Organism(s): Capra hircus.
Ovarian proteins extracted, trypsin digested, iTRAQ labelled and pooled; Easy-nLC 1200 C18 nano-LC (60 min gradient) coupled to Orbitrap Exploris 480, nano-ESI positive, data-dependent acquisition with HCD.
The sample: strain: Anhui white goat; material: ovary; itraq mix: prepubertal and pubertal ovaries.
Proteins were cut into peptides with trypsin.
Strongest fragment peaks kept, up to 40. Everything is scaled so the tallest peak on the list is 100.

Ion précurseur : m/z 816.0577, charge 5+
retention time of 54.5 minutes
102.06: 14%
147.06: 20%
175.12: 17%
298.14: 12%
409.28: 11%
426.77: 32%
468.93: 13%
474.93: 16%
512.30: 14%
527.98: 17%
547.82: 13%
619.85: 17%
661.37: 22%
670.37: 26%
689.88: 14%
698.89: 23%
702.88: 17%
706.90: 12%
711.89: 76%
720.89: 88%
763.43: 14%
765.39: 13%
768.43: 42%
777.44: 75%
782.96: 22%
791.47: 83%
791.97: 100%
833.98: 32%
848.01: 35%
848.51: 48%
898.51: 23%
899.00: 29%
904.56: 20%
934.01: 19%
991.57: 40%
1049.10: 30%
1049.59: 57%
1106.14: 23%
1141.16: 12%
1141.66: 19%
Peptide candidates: {"[+304.2054]-K[+304.2054]DGNASGTTLLEALDC[+71.0371]ILPPTRPTDK[+304.2054]PLR": "90%"}
Share of listed intensity explained: 81%; Bond coverage: 17 of 28; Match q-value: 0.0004
Peak labels:
102.06: 14% "imm E"
147.06: 20% "unassigned"
175.12: 17% "y1"
298.14: 12% "unassigned"
409.28: 11% "y4²⁺"
426.77: 32% "b2²⁺"
468.93: 13% "unassigned"
474.93: 16% "unassigned"
512.30: 14% "b4²⁺"
527.98: 17% "y11³⁺"
547.82: 13% "b5²⁺"
619.85: 17% "b7²⁺"
661.37: 22% "b8-H2O²⁺"
670.37: 26% "b8²⁺"
689.88: 14% "unassigned"
698.89: 23% "unassigned"
702.88: 17% "unassigned"
706.90: 12% "unassigned"
711.89: 76% "b9-H2O²⁺"
720.89: 88% "b9²⁺"
763.43: 14% "unassigned"
765.39: 13% "unassigned"
768.43: 42% "b10-H2O²⁺"
777.44: 75% "b10²⁺"
782.96: 22% "y11-NH3²⁺"
791.47: 83% "y11²⁺"
791.97: 100% "y11²⁺+i"
833.98: 32% "b11²⁺"
848.01: 35% "y12²⁺"
848.51: 48% "y12²⁺+i"
898.51: 23% "b12²⁺"
899.00: 29% "b12²⁺+i"
904.56: 20% "y13²⁺"
934.01: 19% "b13²⁺"
991.57: 40% "y14²⁺"
1049.10: 30% "y15²⁺"
1049.59: 57% "unassigned"
1106.14: 23% "unassigned"
1141.16: 12% "y17²⁺"
1141.66: 19% "y17²⁺+i"